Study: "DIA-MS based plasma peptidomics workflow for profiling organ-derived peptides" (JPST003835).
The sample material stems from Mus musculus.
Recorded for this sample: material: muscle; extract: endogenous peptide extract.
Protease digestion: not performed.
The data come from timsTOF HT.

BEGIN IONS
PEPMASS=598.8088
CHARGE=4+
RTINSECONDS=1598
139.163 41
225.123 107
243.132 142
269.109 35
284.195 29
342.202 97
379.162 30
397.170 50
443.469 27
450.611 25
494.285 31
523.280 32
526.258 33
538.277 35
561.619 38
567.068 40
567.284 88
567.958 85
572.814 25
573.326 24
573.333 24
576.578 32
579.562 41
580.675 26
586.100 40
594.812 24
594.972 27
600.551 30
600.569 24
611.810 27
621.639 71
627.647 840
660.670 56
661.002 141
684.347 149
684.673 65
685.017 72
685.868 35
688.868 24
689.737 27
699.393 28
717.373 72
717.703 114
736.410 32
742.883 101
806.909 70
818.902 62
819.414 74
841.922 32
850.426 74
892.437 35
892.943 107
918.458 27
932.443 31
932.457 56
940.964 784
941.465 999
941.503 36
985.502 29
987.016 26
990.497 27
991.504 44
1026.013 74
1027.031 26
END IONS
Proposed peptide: (+42.01)-SLVAVPFYQKRHKHFDQSY
Reliability: 90%
Modifications: acetylation on the N-terminus; Theoretical neutral mass: 2391.2124 Da; Matched intensity: 65%; Backbone bonds with an ion: 8 of 18; Source protein: Myomesin 2 (Myom2, Q14BI5); Location: 2-20; Species: Mus musculus; Neutral mass: 2391.206 Da; Residues the ladder does not order: S1-L2, Y8-D16, S18-Y19
Assigned peaks: 269.11 -> y2+ | 397.17 -> y3+ | 818.90 -> y12++ | 892.44 -> y13++ | 940.96 -> y14++ | 627.65 -> y14+++ | 990.50 -> y15++ | 660.67 -> y15+++ | 1026.01 -> y16++ | 684.35 -> y16+++ | 717.37 -> y17+++ | 538.28 -> y17++++ | 243.13 -> b2+ | 342.20 -> b3+ | 379.16 -> y3-H2O+ | 932.44 -> y14-NH3++ | 225.12 -> b2-H2O+ | 284.20 -> internal-LVA | 717.70 -> y17+++ iso1 | 941.47 -> y14++ iso1